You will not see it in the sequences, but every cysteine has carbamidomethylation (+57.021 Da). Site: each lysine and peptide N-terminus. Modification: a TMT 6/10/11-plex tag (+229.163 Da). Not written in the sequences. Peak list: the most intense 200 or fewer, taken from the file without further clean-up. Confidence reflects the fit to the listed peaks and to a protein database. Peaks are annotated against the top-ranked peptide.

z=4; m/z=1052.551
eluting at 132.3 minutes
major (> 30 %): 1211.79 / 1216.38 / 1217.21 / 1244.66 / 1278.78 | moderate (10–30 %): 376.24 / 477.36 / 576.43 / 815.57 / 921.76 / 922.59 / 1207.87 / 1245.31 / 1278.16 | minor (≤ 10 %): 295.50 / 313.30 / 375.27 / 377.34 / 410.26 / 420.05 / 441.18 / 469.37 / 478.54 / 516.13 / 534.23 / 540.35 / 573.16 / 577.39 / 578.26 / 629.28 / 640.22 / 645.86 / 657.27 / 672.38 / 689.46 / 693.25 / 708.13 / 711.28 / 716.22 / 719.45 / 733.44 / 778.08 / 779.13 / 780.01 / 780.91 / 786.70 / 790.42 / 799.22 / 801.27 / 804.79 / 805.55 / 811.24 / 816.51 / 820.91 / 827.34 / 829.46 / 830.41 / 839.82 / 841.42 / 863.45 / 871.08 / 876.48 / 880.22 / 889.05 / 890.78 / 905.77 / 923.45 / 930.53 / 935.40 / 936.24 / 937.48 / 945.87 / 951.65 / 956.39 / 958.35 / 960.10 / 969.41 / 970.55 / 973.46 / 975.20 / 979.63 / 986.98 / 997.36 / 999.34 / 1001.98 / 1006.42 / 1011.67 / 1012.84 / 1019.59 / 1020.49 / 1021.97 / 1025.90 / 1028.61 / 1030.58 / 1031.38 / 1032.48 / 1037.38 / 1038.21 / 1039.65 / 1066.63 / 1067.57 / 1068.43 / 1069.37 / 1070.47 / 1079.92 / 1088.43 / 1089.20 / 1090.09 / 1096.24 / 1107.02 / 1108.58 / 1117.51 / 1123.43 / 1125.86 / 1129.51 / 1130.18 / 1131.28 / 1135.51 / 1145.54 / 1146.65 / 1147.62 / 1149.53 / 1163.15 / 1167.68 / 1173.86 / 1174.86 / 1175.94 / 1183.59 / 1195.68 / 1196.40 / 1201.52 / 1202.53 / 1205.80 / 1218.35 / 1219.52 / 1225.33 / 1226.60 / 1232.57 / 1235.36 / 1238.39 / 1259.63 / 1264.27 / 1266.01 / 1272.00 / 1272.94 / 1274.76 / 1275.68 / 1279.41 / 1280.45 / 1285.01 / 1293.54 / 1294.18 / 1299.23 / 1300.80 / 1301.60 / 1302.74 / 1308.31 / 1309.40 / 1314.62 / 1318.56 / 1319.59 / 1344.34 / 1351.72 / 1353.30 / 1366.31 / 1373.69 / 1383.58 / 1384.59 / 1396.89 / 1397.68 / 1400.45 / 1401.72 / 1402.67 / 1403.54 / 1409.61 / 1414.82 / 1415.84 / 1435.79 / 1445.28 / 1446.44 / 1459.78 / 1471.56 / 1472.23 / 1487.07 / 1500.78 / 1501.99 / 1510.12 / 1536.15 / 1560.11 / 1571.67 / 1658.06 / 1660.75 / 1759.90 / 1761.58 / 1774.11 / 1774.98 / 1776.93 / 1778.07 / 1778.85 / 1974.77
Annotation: 376.24 [y1]; 477.36 [y2]; 576.43 [y3]; 689.46 [y4]; 951.65 [y6]; 1066.63 [y7]; 1776.93 [y15]; 1174.86 [y18++]; 815.57 [b6]; 1030.58 [b8]; 1145.54 [b9]; 1216.38 [b20++]; 1308.31 [b22++]; 1435.79 [b25++]; 540.35 [b3-H2O]; 921.76 [b17-H2O++]; 377.34 [y1 isotope]; 478.54 [y2 isotope]; 816.51 [b6 isotope]; 1031.38 [b8 isotope]; 1146.65 [b9 isotope]; 1778.07 [y15 isotope]
Likeliest peptide: VNDASVNTDPATSASTVDVKPSPSAAEADFDIVTK
Chance of being right: 0.99
Formula: C173[13C]12H299N42[15N]3O65; Theoretical neutral mass: 4206.1788 Da; Bond coverage: 13 of 34; Protein's organism: Homo sapiens; Neutral mass: 4206.175 Da; Stretches of unproven order: V1-V6, N7-T8, P10-V17, D18-K20, P21-S22, P23-A25, A26-A28, F30-D31

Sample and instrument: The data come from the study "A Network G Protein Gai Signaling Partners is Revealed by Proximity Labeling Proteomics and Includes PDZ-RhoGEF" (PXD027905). This one is from Homo sapiens. Digest: trypsin. Mass spectrometer: Orbitrap Fusion. Fragmentation method: CID. Low-resolution MS/MS; allow 0.5 m/z on fragment masses.